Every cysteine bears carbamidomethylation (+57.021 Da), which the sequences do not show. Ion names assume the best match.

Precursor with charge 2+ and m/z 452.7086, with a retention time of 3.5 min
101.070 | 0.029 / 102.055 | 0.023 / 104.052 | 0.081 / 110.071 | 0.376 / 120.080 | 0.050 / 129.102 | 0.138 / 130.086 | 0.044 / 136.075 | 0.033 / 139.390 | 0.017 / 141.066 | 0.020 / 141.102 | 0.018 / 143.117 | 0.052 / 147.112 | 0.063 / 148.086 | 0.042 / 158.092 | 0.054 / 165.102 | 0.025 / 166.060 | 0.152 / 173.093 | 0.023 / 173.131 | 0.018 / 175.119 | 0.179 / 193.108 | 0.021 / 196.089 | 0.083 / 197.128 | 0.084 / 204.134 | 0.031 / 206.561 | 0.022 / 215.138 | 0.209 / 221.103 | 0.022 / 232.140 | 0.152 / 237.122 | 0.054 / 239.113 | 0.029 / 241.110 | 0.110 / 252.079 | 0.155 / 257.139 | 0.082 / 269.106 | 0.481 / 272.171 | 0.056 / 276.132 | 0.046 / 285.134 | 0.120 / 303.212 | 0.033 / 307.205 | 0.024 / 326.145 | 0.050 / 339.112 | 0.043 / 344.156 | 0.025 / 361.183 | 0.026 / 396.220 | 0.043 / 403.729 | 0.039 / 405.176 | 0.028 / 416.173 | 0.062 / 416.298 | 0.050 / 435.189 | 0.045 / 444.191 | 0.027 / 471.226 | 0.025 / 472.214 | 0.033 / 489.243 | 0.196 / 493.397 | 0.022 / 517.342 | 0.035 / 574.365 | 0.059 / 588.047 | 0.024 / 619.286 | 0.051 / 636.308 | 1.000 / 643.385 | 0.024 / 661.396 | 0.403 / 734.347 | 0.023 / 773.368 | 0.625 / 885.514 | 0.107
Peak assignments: 175.119 y1 +R | 232.140 y2 +G | 361.183 y3 +E | 489.243 y4 +Q | 636.308 y5 +F | 773.368 y6 +H | 269.106 b2 +MH | 416.173 b3 +F | 158.092 y1-NH3 | 344.156 y3-NH3 | 471.226 y4-H2O | 472.214 y4-NH3 | 619.286 y5-NH3 | 241.110 a2 | 444.191 parent-NH3^2 | 257.139 internal HF-CO | 276.132 internal FQ | 285.134 internal HF | 405.176 internal FQE | 101.070 immonium Q | 102.055 immonium E | 104.052 immonium M | 110.071 immonium H | 120.080 immonium F
Match: MHFQEGR, probability 0.99
Theoretical neutral mass: 903.4021 Da | Precursor mass error: +0.6 ppm | Matched intensity: 61% | Backbone bonds with an ion: 6 of 6 | Stretches of unproven order: none

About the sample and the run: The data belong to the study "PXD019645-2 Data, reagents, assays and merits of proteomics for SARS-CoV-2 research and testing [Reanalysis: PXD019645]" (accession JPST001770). Proteins were proteolysed with trypsin. The spectra were recorded on Orbitrap Fusion Lumos.